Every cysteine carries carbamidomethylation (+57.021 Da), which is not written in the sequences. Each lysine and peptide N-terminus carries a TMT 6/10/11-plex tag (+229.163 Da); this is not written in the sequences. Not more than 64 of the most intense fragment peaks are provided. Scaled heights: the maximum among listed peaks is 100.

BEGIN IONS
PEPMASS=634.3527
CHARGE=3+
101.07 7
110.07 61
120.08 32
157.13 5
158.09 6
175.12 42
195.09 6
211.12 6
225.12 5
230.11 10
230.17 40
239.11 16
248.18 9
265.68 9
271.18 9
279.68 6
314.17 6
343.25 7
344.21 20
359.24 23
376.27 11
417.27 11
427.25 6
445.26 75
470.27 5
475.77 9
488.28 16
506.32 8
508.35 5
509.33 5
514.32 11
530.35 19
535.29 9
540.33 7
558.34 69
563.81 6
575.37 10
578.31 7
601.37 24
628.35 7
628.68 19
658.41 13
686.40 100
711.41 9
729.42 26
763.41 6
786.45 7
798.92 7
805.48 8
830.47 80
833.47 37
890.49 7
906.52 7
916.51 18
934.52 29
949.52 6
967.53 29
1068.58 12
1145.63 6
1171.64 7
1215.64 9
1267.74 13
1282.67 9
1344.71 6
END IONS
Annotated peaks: 101.07 is imm Q, 110.07 is imm H, 120.08 is imm F, 158.09 is y_1-NH3, 175.12 is y_1, 211.12 is internal-TH-CO, 230.11 is internal-TQ, 230.17 is cleaved tag, 239.11 is internal-TH, 271.18 is y_2-NH3, 314.17 is internal-IEA, 344.21 is b_1, 359.24 is y_3, 417.27 is a_2, 427.25 is b_2-H2O, 445.26 is b_2, 470.27 is y_4-H2O, 488.28 is y_4, 530.35 is a_3, 540.33 is b_3-H2O, 558.34 is b_3, 601.37 is y_5, 628.35 is p-H2O+++, 628.68 is p-NH3+++, 658.41 is a_4, 686.40 is b_4, 711.41 is y_6-H2O, 729.42 is y_6, 805.48 is a_5, 830.47 is y_7, 833.47 is b_5, 906.52 is a_6, 916.51 is b_6-H2O, 934.52 is b_6, 949.52 is y_8-H2O, 967.53 is y_8, 1068.58 is y_9, 1215.64 is y_10, 1282.67 is b_9-H2O
Match: NTIQFTHTQIEAIR
How sure: very strong
PTMs: only the fixed ones
Molecular formula: C81[13C]4H138N23[15N]O25
Mass error: -0.4 ppm
Explained intensity: 83%
Backbone bonds with an ion: 12 of 13
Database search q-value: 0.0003
Protein match: RNA helicase aquarius (Aqr, Q8CFQ3)
Taxon: Mus musculus
Precursor neutral mass: 1900.036 Da
Residues whose order the peaks leave open: A12-I13

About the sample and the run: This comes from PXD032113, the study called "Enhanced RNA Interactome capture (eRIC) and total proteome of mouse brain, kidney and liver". Sampled organism(s): Mus musculus. Digestion of the proteins employed trypsin. The mass spectrometer was Orbitrap Fusion Lumos.